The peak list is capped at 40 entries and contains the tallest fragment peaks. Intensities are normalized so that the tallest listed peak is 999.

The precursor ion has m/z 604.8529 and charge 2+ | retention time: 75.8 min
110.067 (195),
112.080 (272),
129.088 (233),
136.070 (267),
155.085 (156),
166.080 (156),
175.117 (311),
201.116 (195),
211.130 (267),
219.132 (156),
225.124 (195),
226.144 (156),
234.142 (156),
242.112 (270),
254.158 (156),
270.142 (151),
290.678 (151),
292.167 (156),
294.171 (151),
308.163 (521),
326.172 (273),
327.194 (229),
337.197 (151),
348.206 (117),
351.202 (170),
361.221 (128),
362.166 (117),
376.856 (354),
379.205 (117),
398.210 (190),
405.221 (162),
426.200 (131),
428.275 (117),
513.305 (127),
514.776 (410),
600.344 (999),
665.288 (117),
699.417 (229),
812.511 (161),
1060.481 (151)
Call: (-17.03)-QITAIVPGSLAR (confidence 99%)
Modified residues: cyclisation to pyroglutamate on the N-terminus
Theoretical neutral mass: 1207.6925 Da
Matched intensity: 36%
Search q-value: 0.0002
Source protein: 3-oxoacyl-(Acyl-carrier-protein) synthase (Cgl0836, Q8NS46)
Taxon: Corynebacterium glutamicum
Order not fixed by the main ion series: Q1-I2, P7-A11
Peaks accounted for: 600.344 y6+; 308.163 b3-H2O+; 175.117 y1+; 326.172 b3+; 242.112 internal-PGS; 699.417 y7+; 225.124 b2+; 812.511 y8+; 292.167 y6-NH3++

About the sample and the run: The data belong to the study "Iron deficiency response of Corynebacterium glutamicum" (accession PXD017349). Species of origin: Corynebacterium glutamicum ATCC 13032. Sample details: strain: ATCC 13032; genotype: wild type; material: cells; medium: glucose minimal medium; time: late exponential phase; treatment: regular iron; dose: 36 µM iron. Peptides were generated by digestion with trypsin. The instrument used was TripleTOF 6600.